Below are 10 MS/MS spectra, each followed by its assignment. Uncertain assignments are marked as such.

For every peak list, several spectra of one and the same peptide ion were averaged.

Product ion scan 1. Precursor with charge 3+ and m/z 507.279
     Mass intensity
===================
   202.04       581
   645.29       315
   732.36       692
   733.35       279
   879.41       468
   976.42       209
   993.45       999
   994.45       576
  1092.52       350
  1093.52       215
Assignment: LSNLVNFSLDNKR (90%)
Fragment annotation: y8 at 993.45 | y6 at 732.36 | y8 iso1 at 994.45 | y7 at 879.41 | y9 at 1092.52 | y5 at 645.29 | y6 iso1 at 733.35 | y9 iso1 at 1093.52 | y8-NH3 at 976.42

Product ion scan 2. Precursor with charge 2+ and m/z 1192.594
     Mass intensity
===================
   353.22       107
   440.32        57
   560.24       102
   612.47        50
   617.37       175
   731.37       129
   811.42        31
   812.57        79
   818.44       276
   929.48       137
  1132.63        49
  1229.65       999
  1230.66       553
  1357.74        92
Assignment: LLQQLESQSQPSVQSNGPNSSR (90%)
Fragment annotation: y12 at 1229.65 | y12 iso1 at 1230.66 | y8 at 818.44 | y6 at 617.37 | y9-NH3 at 929.48 | y7 at 731.37 | y5 at 560.24 | y13 at 1357.74 | b7 at 812.57 | y11 at 1132.63

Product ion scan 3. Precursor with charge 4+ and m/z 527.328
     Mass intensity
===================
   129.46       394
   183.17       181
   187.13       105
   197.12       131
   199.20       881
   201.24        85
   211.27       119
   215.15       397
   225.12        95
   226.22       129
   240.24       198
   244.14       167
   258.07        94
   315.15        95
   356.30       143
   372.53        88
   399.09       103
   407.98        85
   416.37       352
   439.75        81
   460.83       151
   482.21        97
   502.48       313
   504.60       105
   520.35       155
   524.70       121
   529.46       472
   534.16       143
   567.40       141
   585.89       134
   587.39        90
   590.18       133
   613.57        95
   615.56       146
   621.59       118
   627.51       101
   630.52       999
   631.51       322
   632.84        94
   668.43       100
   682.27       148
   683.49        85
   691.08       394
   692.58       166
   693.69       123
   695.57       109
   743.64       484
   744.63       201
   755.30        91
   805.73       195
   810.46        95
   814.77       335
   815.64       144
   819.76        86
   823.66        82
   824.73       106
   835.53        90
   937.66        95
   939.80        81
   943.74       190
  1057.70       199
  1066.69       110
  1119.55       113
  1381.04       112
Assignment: LIEIEKPILNEAITIIRK (99%)
Fragment annotation: y5 at 630.52 | a2 at 199.20 | y6 at 743.64 | y4 at 529.46 | y12++ at 691.08 | y3 at 416.37 | y7 at 814.77 | y5 iso1 at 631.51 | y6 iso1 at 744.63 | y9 at 1057.70 | y8 at 943.74 | y9-H2O++ at 520.35 | y7 iso1 at 815.64 | b3 at 356.30 | y10++ at 585.89 | y12 at 1381.04 | y16+++ at 627.51 | y13++ at 755.30 | y6++ at 372.53 | y14++ at 819.76 | y7++ at 407.98 | b7 at 823.66

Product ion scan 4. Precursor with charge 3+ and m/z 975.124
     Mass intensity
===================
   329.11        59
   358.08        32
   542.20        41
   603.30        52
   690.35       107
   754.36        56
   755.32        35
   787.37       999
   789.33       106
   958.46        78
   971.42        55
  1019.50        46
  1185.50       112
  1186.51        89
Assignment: LM[+15.9949]FAQFSELVNDYYNN[+0.9840]GLPSNLSGGR (40%); alternatively LM[+15.9949]FAQ[+0.9840]FSELVNDYYNNGLPSNLSGGR (10%); alternatively LM[+15.9949]FAQFSELVNDYYN[+0.9840]NGLPSNLSGGR (5%); alternatively LM[+15.9949]FAQFSELVN[+0.9840]DYYNNGLPSNLSGGR (5%); alternatively something else (40%)
The fragments leave the site open.
Fragment annotation for the leading candidate: y8 at 787.37 | y7 at 690.35 | b6 at 754.36 | y6 at 603.30 | b9++ at 542.20 | b6 iso1 at 755.32 | y4-H2O at 358.08

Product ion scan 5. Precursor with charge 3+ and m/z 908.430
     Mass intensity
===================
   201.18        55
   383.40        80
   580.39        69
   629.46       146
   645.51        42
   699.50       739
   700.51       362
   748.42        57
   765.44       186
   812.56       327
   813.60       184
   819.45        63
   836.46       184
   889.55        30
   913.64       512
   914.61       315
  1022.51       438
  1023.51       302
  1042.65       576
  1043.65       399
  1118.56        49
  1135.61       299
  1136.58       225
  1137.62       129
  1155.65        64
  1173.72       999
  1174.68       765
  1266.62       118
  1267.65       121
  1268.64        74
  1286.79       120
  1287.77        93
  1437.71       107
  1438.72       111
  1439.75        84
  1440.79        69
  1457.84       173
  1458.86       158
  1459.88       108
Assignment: PEHSENAAADLMGNIMETIAENLPR (99%)
Fragment annotation: y10 at 1173.72 | y10 iso1 at 1174.68 | y6 at 699.50 | y9 at 1042.65 | y8 at 913.64 | b10 at 1022.51 | y9 iso1 at 1043.65 | y6 iso1 at 700.51 | y7 at 812.56 | y8 iso1 at 914.61 | b10 iso1 at 1023.51 | b11 at 1135.61 | b11 iso1 at 1136.58 | b7 at 765.44 | b8 at 836.46 | y7 iso1 at 813.60 | y13 at 1457.84 | y13 iso1 at 1458.86 | y11 at 1286.79 | b12 at 1266.62 | b14 iso1 at 1438.72 | b14 at 1437.71 | y11 iso1 at 1287.77 | b7++ at 383.40 | b5 at 580.39 | y10-H2O at 1155.65 | b8-NH3 at 819.45 | b7-NH3 at 748.42 | b11-NH3 at 1118.56 | b9-H2O at 889.55

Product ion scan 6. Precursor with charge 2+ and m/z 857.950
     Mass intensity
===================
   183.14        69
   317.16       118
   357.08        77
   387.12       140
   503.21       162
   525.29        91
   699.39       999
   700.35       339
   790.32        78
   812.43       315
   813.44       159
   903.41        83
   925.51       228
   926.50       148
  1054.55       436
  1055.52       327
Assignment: LDEM[+15.9949]GVEIIPVDAGIK (90%)
Fragment annotation: y7 at 699.39 | y10 at 1054.55 | y7 iso1 at 700.35 | y10 iso1 at 1055.52 | y8 at 812.43 | y9 at 925.51 | y5 at 503.21 | y8 iso1 at 813.44 | y9 iso1 at 926.50 | y3 at 317.16 | b8 at 903.41 | b7 at 790.32

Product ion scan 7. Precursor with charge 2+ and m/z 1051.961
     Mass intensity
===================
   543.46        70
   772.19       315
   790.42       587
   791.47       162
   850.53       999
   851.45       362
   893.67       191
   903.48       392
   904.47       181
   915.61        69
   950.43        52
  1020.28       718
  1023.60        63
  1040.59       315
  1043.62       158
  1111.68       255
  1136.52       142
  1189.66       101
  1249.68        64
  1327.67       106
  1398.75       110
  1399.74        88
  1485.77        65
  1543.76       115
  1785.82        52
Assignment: M[+15.9949]GLAGDGSADTAHLSNNENGR (99%)
Fragment annotation: y7 at 790.42 | y8 at 903.48 | y15++ at 772.19 | y9 at 1040.59 | y10 at 1111.68 | y18++ at 893.67 | y8 iso1 at 904.47 | y7 iso1 at 791.47 | y13 at 1398.75 | y12 at 1327.67 | y13 iso1 at 1399.74 | b6-H2O at 543.46 | y14 at 1485.77 | y9-NH3 at 1023.60 | y19++ at 950.43 | y18 at 1785.82

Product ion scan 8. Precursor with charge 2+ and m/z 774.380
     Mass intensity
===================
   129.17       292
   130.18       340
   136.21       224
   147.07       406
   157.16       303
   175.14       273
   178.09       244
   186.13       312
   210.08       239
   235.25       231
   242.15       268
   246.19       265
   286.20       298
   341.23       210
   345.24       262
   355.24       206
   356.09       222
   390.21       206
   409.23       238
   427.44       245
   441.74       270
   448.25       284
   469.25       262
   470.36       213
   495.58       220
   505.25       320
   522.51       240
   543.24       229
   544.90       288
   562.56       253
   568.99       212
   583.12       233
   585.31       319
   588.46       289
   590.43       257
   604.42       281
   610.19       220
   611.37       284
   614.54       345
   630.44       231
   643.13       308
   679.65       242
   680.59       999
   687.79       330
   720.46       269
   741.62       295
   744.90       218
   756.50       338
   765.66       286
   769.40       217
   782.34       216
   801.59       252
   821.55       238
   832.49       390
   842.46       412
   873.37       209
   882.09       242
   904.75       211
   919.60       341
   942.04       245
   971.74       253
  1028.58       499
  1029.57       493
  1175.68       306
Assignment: MGPSFGETHVSTAVK (99%)
Fragment annotation: y13++ at 680.59 | y10 at 1028.58 | y8 at 842.46 | y1 at 147.07 | y5 at 505.25 | y11 at 1175.68 | b3 at 286.20 | y7 at 741.62 | y1-H2O at 129.17 | y11++ at 588.46 | parent-H2O++ at 765.66 | y6 at 604.42 | y2 at 246.19 | a4 at 345.24 | y9 at 971.74 | b10++ at 522.51 | b4-H2O at 355.24

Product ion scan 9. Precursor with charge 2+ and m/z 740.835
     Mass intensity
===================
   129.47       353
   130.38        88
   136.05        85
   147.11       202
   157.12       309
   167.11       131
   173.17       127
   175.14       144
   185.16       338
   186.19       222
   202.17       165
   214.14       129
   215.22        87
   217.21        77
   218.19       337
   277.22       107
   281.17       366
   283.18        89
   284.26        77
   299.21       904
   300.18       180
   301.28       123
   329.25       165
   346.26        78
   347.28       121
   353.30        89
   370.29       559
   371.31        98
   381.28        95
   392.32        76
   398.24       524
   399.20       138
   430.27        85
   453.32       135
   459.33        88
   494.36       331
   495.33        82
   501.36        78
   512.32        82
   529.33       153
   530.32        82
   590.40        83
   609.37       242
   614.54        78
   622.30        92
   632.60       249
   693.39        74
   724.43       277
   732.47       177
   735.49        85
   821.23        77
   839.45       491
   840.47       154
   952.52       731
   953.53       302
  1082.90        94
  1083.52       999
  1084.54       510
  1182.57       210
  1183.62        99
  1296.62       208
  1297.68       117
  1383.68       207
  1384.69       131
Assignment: PSNVMLDDDFEAK (99%)
Fragment annotation: y9 at 1083.52 | b3 at 299.21 | y8 at 952.52 | a4 at 370.29 | b4 at 398.24 | y9 iso1 at 1084.54 | y7 at 839.45 | b3-H2O at 281.17 | b2 at 185.16 | y2 at 218.19 | y4 at 494.36 | a2 at 157.12 | y8 iso1 at 953.53 | y6 at 724.43 | y5 at 609.37 | y10 at 1182.57 | y11 at 1296.62 | y12 at 1383.68 | y1 at 147.11 | y3-H2O at 329.25 | y7 iso1 at 840.47 | b5 at 529.33 | b4 iso1 at 399.20 | b2-H2O at 167.11 | y12 iso1 at 1384.69 | y3 at 347.28 | y11 iso1 at 1297.68 | y10 iso1 at 1183.62 | b4-NH3 at 381.28 | b5-NH3 at 512.32 | y4 iso1 at 495.33 | a6 at 614.54 | a5 at 501.36

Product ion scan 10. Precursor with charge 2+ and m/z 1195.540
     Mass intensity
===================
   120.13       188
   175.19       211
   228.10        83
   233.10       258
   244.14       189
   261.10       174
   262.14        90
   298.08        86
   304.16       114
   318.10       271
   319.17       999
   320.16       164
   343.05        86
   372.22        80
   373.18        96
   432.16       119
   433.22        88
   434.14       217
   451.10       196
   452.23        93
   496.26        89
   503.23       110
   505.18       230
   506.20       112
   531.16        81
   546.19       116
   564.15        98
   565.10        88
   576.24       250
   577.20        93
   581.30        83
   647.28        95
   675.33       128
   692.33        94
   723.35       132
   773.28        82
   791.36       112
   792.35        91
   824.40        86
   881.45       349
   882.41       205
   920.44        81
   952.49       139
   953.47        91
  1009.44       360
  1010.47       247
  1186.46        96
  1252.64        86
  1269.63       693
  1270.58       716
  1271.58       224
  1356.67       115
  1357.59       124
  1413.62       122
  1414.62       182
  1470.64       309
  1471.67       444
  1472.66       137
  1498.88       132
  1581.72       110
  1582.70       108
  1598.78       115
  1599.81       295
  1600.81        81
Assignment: LFGMDQVQ[+0.9840]GGSPYGAGTFAADGSR (98%)
Fragment annotation: y3 at 319.17 | y13 at 1269.63 | y11 at 1009.44 | y9 at 881.45 | y16 at 1470.64 | y17 at 1599.81 | b3 at 318.10 | a2 at 233.10 | y6 at 576.24 | y11 iso1 at 1010.47 | y5 at 505.18 | y4 at 434.14 | y1 at 175.19 | y9 iso1 at 882.41 | y2-H2O or b2-NH3 at 244.14 | Imm-F at 120.13 | b2 at 261.10 | y10 at 952.49 | y7 at 723.35 | b6-NH3 at 675.33 | y15 at 1413.62 | b5-H2O at 546.19 | y14 at 1356.67 | b7 at 791.36 | y17-H2O at 1581.72 | b5 at 564.15 | parent-H2O++ at 1186.46 | b6 at 692.33 | y6 iso1 at 577.20 | y10 iso1 at 953.47 | y2 at 262.14 | y8 at 824.40 | b7-H2O at 773.28 | y17 iso1 at 1600.81 | b8 at 920.44

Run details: The sample was prepared from Zea mays. Dissociation method: HCD. The fragment scans are low resolution (about ±0.5 m/z).